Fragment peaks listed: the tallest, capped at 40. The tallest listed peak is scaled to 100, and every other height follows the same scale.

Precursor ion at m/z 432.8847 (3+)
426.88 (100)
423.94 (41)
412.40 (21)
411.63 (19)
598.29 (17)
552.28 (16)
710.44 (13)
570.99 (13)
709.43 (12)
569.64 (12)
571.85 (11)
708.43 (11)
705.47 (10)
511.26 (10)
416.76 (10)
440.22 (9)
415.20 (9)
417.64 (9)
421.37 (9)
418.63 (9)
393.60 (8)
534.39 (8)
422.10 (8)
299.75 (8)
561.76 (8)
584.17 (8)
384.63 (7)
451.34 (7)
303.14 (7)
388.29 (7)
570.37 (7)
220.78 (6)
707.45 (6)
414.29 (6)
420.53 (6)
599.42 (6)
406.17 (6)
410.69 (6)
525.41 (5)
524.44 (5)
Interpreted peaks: y2 (303.14), y3 (440.22), y3++ (220.78), y4 (511.26), y5 (598.29), y5++ (299.75), y7++ (416.76), b2 (552.28), b4++ (393.60), b7++ (561.76), b4-H2O++ (384.63), p-H2O+++ (426.88), y5 iso1 (599.42)
Likeliest peptide: [TMTpro]-C[Carbamidomethyl]SFSAHQR
ID confidence: 0.99
Modifications: a TMTpro tag on the N-terminus and carbamidomethylation on C1
Molecular formula: C48[13C]7H86N16[15N]2O16S
Explained intensity: 43%
Backbone bonds with an ion: 7 of 7
Precursor neutral mass: 1295.632 Da
Stretches of unproven order: none

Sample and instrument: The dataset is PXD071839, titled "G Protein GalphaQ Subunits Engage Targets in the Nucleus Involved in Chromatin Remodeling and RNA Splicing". Species sampled: Homo sapiens. Conditions of this sample: strain: HEK293A; material: cells; extract: streptavidin pulldown of biotinylated proteins; multiplexed conditions: Galphaq(Q209L)-TurboID, Galphaq(wild type)-TurboID, TurboID-CaaX control. Protease for the digest: trypsin. Precursors were fragmented using CID; instrument: Orbitrap Fusion. Fragments were measured at unit resolution, so match them within 0.5 m/z.